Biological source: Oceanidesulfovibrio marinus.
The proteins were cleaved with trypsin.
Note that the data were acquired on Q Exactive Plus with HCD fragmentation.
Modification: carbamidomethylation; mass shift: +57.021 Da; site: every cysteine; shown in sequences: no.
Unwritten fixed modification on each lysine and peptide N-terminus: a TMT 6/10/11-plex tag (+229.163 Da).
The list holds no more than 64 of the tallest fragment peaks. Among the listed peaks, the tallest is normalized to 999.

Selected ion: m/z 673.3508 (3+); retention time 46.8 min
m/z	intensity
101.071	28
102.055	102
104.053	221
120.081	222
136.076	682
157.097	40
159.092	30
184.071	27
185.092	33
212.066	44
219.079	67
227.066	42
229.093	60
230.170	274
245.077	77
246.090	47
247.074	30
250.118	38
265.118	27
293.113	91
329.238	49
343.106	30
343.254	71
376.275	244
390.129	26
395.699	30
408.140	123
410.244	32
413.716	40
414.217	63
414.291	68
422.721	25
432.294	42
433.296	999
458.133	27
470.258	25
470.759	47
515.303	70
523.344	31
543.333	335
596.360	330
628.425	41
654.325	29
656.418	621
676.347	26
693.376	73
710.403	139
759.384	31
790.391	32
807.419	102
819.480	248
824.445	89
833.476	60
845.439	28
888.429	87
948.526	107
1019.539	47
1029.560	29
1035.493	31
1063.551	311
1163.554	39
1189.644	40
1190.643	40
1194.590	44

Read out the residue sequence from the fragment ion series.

The precursor has m/z 673.3508 and charge 3+, which gives a neutral mass of 2017.031 Da.

For the y series, read from the C-terminus and start from water plus a proton (19.018):
y1 376.275: +357.257 = K(+229.16)
y2 433.296: +57.021 = G
y3 596.360: +163.064 = Y
y4 710.403: +114.043 = N
y5 824.445: +114.042 = N
MH+ - last y ion: 1193.59 = an unassigned stretch

Starting from a proton (1.007), the b series reads from the N-terminus:
b1 343.254: +342.247 = L/I with the terminal +229.16
b2 414.291: +71.037 = A
b3 543.333: +129.042 = E
b4 656.418: +113.085 = L/I
b5 819.480: +163.062 = Y
b6 948.526: +129.046 = E
b7 1063.551: +115.025 = D
b8 1194.590: +131.039 = M

The peptide in the match is LAEIYEDMNNYGK, at 2017.023 Da by calculation. The masses do not tell L from I, so that choice is not read from the ladders.

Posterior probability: 0.99
Matched peaks:
433.296 → y2
136.076 → Imm-Y
656.418 → b4
543.333 → b3
596.360 → y3
1063.551 → b7
230.170 → tag ion
819.480 → b5
376.275 → y1
104.053 → Imm-M
710.403 → y4
408.140 → internal YED
948.526 → b6
807.419 → y5-NH3
102.055 → Imm-E
293.113 → internal YE
824.445 → y5
245.077 → internal ED
693.376 → y4-NH3
343.254 → b1
414.291 → b2
219.079 → internal DM-CO
229.093 → internal NN
246.090 → internal MN
1194.590 → b8
227.066 → internal ED-H2O
628.425 → a4
247.074 → internal DM
265.118 → internal YE-CO
390.129 → internal YED-H2O